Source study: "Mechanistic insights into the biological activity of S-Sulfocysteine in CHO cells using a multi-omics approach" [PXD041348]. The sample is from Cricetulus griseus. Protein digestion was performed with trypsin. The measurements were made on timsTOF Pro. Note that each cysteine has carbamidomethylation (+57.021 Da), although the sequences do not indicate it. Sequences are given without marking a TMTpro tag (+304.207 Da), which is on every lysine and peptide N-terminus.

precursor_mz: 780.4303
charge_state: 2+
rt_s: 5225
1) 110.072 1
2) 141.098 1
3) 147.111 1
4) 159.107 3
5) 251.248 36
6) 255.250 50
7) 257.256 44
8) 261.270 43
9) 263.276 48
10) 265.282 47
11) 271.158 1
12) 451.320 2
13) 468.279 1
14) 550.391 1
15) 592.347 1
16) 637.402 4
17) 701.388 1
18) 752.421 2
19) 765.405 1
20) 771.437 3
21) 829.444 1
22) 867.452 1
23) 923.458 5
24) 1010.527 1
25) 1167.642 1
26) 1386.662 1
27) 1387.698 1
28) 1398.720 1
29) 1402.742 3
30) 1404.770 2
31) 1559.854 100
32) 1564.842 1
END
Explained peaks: {"y1": 451.320, "y2": 637.402, "y3": 752.421, "y4": 867.452, "b6": 923.458, "parent-H2O++": 771.437, "parent": 1559.854}
Candidate: SVTTDDWK 90%
Calculated monoisotopic mass: 1558.8488 Da
Mass error: -1.8 ppm
Share of listed intensity explained: 28%
Bond coverage: 4 of 7
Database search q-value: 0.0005
Measured neutral mass: 1558.846 Da
Stretches of unproven order: S1-T4